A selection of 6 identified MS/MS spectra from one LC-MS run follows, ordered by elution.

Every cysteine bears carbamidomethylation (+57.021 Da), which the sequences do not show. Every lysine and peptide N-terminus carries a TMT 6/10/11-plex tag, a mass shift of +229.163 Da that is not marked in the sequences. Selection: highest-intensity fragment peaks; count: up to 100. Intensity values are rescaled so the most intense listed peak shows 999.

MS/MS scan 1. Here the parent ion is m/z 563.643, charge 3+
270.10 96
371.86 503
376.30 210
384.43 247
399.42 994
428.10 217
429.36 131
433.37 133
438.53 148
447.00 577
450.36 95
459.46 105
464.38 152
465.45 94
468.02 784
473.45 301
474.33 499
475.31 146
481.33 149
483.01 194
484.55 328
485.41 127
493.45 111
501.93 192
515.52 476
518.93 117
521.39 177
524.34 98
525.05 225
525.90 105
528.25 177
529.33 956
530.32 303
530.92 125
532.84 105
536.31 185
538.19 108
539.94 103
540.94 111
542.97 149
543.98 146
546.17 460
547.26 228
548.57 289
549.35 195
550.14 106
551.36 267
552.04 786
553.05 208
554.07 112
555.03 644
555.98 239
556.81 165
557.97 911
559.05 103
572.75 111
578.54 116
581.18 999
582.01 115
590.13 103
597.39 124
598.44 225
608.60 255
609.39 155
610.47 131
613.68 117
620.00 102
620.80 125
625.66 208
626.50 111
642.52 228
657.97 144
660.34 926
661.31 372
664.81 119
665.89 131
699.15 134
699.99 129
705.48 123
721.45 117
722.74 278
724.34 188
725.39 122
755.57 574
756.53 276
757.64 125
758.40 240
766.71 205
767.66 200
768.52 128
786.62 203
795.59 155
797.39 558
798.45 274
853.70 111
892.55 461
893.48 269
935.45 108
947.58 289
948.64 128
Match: LADIIHHWNANR
ID confidence: 98%
Not ruled out: none
Modifications: only the fixed ones
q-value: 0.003
Protein's organism: Homo sapiens
Peak identities: 581.18 y9 2+, 399.42 y6 2+, 529.33 b3, 660.34 y5, 557.97 precursor-H2O 3+, 468.02 y7 2+, 447.00 b6 2+, 755.57 b5, 797.39 y6, 474.33 y4, 515.52 b7 2+, 892.55 b6, 661.31 y5 iso1, 530.32 b3 iso1, 756.53 b5 iso1, 798.45 y6 iso1, 893.48 b6 iso1, 608.60 b8 2+, 475.31 y4 iso1, 524.34 y8 2+

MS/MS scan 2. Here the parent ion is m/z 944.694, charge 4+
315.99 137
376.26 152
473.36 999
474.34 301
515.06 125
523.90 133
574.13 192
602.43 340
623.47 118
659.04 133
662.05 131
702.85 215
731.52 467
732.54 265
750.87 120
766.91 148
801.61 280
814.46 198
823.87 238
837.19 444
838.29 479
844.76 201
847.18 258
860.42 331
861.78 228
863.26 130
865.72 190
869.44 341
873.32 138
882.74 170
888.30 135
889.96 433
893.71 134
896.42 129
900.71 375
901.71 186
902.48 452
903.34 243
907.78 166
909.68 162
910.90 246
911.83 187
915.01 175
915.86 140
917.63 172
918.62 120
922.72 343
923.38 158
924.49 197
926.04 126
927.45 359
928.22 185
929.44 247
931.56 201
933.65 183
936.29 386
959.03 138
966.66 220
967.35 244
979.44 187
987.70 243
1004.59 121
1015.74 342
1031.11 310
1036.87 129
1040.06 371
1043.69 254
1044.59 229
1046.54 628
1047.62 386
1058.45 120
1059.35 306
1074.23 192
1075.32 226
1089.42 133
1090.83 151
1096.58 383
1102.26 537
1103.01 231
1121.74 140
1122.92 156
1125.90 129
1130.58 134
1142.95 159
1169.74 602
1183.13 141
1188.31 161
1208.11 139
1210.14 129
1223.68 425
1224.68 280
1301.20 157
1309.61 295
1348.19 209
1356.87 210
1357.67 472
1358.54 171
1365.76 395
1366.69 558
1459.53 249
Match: LADDADDTPMEESALQNTNNANGIWEEEPK
ID confidence: 90%
Not ruled out: none
Modifications: only the fixed ones
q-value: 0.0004
Protein's organism: Homo sapiens
Peak identities: 473.36 y2, 1046.54 y6 or b8, 731.52 y4, 902.48 b15 2+, 1223.68 b21 2+, 1365.76 b24 2+ or y22 2+, 927.45 b7-H2O, 602.43 y3, 860.42 y5, 474.34 y2 iso1, 732.54 y4 iso1, 1043.69 y16 2+, 966.66 b16 2+, 1356.87 b24-H2O 2+ or y22-H2O 2+, 1074.23 b18 2+, 1188.31 b20 2+, 376.26 y1, 523.90 y6 2+ or b8 2+

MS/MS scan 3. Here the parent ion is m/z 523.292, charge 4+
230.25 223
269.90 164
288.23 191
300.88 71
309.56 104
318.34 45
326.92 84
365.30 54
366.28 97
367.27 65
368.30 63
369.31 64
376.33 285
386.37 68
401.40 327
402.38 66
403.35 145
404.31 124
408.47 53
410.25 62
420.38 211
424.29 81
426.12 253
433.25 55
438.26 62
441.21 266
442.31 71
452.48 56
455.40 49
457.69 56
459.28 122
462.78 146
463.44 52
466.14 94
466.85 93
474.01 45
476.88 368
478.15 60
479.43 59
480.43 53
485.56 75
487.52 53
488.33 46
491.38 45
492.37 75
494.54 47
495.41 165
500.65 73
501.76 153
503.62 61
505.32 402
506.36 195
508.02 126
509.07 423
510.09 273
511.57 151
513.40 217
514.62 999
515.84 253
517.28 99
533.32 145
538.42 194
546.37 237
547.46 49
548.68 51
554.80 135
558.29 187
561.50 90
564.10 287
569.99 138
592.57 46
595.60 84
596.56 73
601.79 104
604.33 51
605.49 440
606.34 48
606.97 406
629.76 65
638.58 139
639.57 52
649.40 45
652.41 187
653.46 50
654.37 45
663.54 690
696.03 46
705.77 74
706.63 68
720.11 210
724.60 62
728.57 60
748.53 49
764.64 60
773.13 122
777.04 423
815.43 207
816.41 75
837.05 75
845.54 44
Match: VGCPGDHLFLLNHILR
ID confidence: 99%
Not ruled out: none
Modifications: only the fixed ones
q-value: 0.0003
Protein's organism: Homo sapiens
Peak identities: 663.54 b10 2+, 777.04 b12 2+, 606.97 b9 2+, 476.88 b7 2+, 401.40 y3, 546.37 b3, 513.40 y8 2+, 720.11 b11 2+, 815.43 b6, 538.42 y4, 288.23 y2, 652.41 y5, 269.90 y4 2+, 533.32 b8 2+, 638.58 y10 2+, 569.99 y9 2+, 773.13 y13 2+, 326.92 y5 2+, 816.41 b6 iso1, 386.37 b2, 402.38 y3 iso1, 653.46 y5 iso1, 748.53 y6-NH3, 547.46 b3 iso1, 845.54 b13 2+

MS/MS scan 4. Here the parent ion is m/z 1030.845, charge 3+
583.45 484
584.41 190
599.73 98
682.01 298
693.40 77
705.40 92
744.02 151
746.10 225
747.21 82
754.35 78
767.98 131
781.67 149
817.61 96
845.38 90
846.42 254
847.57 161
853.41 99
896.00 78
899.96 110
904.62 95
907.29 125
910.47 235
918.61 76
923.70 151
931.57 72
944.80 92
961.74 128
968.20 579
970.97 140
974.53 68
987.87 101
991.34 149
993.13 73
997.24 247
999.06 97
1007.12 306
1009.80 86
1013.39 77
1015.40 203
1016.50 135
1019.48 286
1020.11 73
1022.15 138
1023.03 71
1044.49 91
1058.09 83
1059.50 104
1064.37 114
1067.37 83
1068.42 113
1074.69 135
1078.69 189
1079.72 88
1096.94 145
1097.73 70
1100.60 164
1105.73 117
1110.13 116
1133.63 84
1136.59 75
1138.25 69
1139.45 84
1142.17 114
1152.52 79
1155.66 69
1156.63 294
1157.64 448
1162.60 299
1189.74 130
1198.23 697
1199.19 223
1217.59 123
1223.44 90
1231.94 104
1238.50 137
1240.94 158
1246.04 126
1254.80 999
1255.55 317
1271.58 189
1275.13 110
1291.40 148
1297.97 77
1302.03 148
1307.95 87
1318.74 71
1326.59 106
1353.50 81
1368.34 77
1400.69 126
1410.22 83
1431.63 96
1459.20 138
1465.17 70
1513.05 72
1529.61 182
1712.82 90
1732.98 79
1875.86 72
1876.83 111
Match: VGLFAEMTHFQAEEDGGSGMALPTLPR
ID confidence: 99%
Not ruled out: none
Modifications: only the fixed ones
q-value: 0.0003
Protein's organism: Homo sapiens
Peak identities: 1254.80 b22 2+, 1198.23 b21 2+, 968.20 b15 2+, 583.45 y5, 1007.12 y19 2+, 1162.60 b20 2+, 682.01 b10 2+, 1156.63 y12, 846.42 b6, 910.47 b14 2+, 746.10 b11 2+, 584.41 y5 iso1, 1271.58 y13, 1078.69 b8, 1529.61 y15, 847.57 b6 iso1, 781.67 b12 2+, 1096.94 b19 2+, 1459.20 b26 2+, 1400.69 y14, 1068.42 b18 2+, 1223.44 y23 2+, 1079.72 b8 iso1, 1410.22 b25 2+, 1353.50 y25 2+ or b24 2+, 1875.86 y18

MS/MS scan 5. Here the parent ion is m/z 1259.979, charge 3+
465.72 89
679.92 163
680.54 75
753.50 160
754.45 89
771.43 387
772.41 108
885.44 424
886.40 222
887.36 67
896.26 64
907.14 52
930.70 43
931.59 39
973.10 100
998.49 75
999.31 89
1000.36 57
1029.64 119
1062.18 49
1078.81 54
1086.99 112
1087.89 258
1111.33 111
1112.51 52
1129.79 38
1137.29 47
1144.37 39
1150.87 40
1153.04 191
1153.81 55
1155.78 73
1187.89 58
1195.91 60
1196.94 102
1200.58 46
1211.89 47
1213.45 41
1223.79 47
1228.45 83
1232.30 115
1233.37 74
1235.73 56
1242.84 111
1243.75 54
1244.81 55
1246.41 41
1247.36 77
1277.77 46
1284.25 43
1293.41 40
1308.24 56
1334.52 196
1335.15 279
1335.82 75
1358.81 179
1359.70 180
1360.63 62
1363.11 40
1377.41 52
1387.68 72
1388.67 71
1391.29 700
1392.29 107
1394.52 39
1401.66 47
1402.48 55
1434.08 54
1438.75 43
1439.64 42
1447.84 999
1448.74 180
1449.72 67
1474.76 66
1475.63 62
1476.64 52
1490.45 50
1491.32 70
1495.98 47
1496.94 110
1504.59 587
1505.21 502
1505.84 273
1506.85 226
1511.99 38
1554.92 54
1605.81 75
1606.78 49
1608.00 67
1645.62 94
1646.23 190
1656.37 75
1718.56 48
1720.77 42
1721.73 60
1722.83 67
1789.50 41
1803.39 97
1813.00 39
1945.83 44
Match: DKLDTLVDFPINDLDMSEFLINPNAGPCR
ID confidence: 99%
Not ruled out: none
Modifications: only the fixed ones
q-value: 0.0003
Protein's organism: Homo sapiens
Peak identities: 1504.59 b22 2+, 885.44 y8, 771.43 y7, 1505.84 b9, 1506.85 b9 iso1, 886.40 y8 iso1, 1334.52 b19 2+, 1153.04 b16 2+, 1359.70 b8 iso1, 1358.81 b8, 679.92 b8 2+, 753.50 b9 2+, 1029.64 b14 2+, 1086.99 b15 2+, 772.41 y7 iso1, 973.10 b13 2+, 1645.62 b25 2+, 465.72 b4 2+, 1605.81 y14, 998.49 y9, 1387.68 y12, 1388.67 y12 iso1, 1474.76 y13, 1475.63 y13 iso1, 1606.78 y14 iso1, 1137.29 y20 2+, 930.70 b4, 1720.77 y15, 1813.00 b12-NH3

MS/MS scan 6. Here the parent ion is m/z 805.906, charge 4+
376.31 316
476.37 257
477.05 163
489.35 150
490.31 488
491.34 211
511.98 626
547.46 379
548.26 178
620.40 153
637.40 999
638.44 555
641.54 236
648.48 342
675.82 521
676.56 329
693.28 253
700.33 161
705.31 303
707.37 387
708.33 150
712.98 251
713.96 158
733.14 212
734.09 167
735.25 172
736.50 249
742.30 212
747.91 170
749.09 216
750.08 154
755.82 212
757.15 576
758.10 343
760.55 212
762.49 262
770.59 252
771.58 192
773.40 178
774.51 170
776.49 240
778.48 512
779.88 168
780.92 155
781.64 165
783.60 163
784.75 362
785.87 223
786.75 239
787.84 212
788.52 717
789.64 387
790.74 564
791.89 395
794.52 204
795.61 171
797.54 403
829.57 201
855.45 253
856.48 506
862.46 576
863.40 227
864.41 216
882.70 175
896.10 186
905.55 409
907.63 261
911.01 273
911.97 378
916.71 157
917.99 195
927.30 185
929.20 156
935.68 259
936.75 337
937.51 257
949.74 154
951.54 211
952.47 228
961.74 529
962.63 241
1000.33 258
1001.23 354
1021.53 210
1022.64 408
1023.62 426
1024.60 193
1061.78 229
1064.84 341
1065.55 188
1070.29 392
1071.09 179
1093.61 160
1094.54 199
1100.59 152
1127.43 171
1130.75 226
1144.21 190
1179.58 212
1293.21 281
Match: TDVCVFAAQEDLETMQAFAQVFNK
ID confidence: 99%
Not ruled out: none
Modifications: only the fixed ones
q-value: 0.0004
Protein's organism: Homo sapiens
Peak identities: 637.40 y3, 638.44 y3 iso1, 490.31 y2, 1022.64 b7, 1070.29 b17 2+, 1064.84 y16 2+, 376.31 y1, 705.31 b4, 935.68 y6, 736.50 y4, 951.54 b6, 491.34 y2 iso1, 1093.61 b8, 620.40 y3-NH3

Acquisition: The sample was taken from Homo sapiens. Protease for the digest: trypsin. Instrument: Orbitrap Fusion Lumos, CID. MS2 resolution: low (0.5 m/z tolerance).